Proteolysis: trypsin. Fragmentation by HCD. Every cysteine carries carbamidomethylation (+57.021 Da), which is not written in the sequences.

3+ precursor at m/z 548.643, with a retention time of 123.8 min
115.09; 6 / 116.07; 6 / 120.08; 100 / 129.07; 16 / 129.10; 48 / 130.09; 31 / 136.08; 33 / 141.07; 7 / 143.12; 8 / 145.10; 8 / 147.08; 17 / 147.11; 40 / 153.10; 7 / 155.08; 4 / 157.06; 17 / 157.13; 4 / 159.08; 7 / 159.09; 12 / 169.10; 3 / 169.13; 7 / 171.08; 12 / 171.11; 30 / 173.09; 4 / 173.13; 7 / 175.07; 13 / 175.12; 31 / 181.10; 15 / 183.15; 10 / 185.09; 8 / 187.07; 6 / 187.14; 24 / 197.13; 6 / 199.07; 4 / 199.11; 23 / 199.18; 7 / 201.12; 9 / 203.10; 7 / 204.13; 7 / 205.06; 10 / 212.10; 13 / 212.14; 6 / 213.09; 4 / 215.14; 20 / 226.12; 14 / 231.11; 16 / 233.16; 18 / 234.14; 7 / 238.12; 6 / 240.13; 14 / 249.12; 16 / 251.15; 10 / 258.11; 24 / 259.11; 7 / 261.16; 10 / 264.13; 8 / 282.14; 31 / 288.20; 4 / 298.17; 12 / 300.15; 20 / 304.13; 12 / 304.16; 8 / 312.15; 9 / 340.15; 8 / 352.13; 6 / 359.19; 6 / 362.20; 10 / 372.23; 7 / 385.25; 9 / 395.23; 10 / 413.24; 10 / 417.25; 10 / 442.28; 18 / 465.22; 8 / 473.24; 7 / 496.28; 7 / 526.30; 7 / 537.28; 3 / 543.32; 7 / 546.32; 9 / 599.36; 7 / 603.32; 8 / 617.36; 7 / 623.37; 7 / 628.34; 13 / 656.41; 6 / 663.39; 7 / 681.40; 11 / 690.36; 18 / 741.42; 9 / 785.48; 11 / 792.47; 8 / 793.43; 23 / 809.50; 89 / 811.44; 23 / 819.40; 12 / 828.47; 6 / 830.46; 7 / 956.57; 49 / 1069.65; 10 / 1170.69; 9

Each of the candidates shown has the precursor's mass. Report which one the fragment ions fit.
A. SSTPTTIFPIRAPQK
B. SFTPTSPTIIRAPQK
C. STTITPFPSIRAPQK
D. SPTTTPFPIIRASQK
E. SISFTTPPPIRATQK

Answer A: SSTPTTIFPIRAPQK.

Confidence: 0.99
Explained peaks: imm. F at 120.08, y1-H2O at 129.10, y1-NH3 at 130.09, a2 at 147.08, y1 at 147.11, b2-H2O at 157.06, b2 at 175.07, b3-H2O at 258.11, internal TPT-H2O at 282.14, internal TPT at 300.15, internal TIF at 362.20, y3 at 372.23, internal PTTI at 413.24, y5 at 599.36, b12-NH3^2 at 628.34, internal PIRAPQ at 663.39, y7-NH3 at 792.47, y7 at 809.50, y8 at 956.57, y9 at 1069.65, y10 at 1170.69